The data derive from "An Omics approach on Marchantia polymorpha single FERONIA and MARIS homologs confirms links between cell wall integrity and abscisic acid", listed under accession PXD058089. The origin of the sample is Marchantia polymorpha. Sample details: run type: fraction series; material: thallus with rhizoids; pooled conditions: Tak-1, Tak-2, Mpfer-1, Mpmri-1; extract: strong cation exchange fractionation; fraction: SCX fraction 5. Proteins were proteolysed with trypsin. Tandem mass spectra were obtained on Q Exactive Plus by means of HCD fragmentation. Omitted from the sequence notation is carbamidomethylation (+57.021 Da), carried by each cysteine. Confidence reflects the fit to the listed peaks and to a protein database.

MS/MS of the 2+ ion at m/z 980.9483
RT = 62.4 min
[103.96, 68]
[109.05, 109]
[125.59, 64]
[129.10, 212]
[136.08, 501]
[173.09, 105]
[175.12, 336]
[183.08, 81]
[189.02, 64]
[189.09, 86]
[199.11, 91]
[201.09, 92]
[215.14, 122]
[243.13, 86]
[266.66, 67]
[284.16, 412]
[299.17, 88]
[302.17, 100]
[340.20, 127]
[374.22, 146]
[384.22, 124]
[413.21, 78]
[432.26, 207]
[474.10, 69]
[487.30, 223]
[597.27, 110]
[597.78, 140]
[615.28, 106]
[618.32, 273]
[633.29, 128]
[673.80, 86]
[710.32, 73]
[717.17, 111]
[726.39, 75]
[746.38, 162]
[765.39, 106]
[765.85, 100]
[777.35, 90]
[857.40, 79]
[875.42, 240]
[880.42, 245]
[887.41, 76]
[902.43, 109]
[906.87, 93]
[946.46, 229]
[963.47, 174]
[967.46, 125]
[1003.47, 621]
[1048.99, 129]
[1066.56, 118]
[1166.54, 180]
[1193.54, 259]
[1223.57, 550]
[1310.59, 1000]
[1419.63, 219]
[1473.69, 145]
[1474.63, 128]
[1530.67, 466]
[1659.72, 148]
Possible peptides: {"STLEGYSGYGAEQGEGSLR": "99%"}
Modified residues: none; Molecular formula: C82H125N23O33; Bonds covered: 13 of 18; Species: Marchantia polymorpha; Observed mass: 1959.882 Da; Stretches of unproven order: S1-T2, G5-Y6, G14-E15, G16-L18
Fragment matches: imm Y = 136.08 | internal-AE-CO = 173.09 | y1 = 175.12 | internal-AE-H2O = 183.08 | b2 = 189.09 | internal-AE = 201.09 | internal-TL = 215.14 | internal-LE = 243.13 | b3-H2O = 284.16 | b3 = 302.17 | b4-H2O = 413.21 | y4 = 432.26 | y6 = 618.32 | b6-H2O = 633.29 | y7 = 746.38 | y15++ = 765.85 | b8-H2O = 777.35 | y8-H2O = 857.40 | y8 = 875.42 | y9 = 946.46 | y10 = 1003.47 | y11 = 1166.54 | y12 = 1223.57 | y13 = 1310.59 | y15 = 1530.67 | y16 = 1659.72